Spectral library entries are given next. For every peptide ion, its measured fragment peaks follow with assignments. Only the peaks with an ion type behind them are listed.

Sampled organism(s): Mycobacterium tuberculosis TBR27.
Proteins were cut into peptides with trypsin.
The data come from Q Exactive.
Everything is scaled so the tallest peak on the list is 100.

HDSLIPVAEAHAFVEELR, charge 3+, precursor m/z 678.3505
[120.081,8] (imm(F))
[169.133,27] (int. PV-28)
[175.119,30] (y1)
[181.109,27] (int. AH-28)
[197.128,24] (int. PV)
[201.123,19] (int. SL)
[209.103,27] (int. AH)
[235.083,14] (b2-18)
[253.093,100] (b2)
[268.165,24] (int. PVA)
[288.203,50] (y2)
[298.140,30] (int. DSL-18)
[316.151,15] (int. DSL)
[332.176,7] (b6^2)
[340.125,19] (b3)
[397.209,21] (int. PVAE)
[417.245,7] (y3)
[425.214,7] (a4)
[435.198,16] (b4-18)
[453.209,42] (b4)
[500.763,26] (y8^2)
[538.296,14] (a5)
[546.290,17] (y4)
[548.285,13] (b5-18)
[566.292,81] (b5)
[585.801,8] (b11^2)
[605.306,7] (int. PVAEAH)
[645.356,27] (y5)
[734.380,45] (y13^2)
[734.882,55] (y13^2 13C)
[762.414,22] (b7)
[792.425,63] (y6)
[833.454,7] (b8)
[863.460,90] (y7)
[1000.515,45] (y8)
[1001.531,34] (y8 13C)
[1033.540,24] (b10)
[1034.528,7] (b10 13C)
[1071.551,26] (y9)
[1200.609,7] (y10)
[1467.771,31] (y13)
[1468.753,42] (y13 13C)
[1469.775,20] (y13 13C2)
Chance of being right: 99%

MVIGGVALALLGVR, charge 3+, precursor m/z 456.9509
[129.102,12] (int. GV-28)
[157.097,5] (int. GV)
[157.133,16] (int. AL-28)
[158.091,6] (y1-17)
[171.113,5] (int. IG)
[175.119,38] (y1)
[185.128,13] (int. AL)
[199.181,8] (int. LL-28)
[203.121,45] (a2)
[214.118,8] (int. GGV)
[227.175,3] (int. LL)
[228.134,11] (int. IGG)
[231.116,20] (b2)
[256.165,3] (int. ALA)
[257.161,9] (y2-17)
[274.187,8] (y2)
[284.197,4] (int. VAL)
[285.156,14] (int. GGVA)
[298.212,3] (int. LAL)
[314.182,16] (y3-17)
[327.203,5] (int. VIGG)
[331.208,100] (y3)
[427.268,10] (y4-17)
[444.292,91] (y4)
[557.310,6] (b6)
[557.379,60] (y5)
[812.543,16] (y8)
[1025.646,7] (y11)
[1026.648,7] (y11 13C)
Chance of being right: 99%